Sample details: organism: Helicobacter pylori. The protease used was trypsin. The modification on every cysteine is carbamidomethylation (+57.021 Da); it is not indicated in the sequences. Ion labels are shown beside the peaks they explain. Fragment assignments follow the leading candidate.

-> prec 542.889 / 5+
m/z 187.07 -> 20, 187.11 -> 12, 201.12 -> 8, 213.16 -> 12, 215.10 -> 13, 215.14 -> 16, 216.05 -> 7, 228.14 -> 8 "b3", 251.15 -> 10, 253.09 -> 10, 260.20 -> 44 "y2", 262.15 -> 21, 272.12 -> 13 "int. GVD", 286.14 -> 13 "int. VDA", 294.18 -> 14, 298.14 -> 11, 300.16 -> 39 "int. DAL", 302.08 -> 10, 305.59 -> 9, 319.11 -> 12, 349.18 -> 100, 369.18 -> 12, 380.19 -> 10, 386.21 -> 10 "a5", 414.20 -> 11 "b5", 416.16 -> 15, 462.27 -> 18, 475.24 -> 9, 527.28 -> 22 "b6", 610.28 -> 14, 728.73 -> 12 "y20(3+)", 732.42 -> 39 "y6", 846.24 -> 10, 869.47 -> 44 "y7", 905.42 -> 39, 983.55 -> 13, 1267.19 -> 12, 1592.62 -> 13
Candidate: AGVDALVLDSAHGHSANILHTLEEIK
Probability: 60%
Other possibilities: another sequence or form (40%)
Neutral mass: 2709.409 Da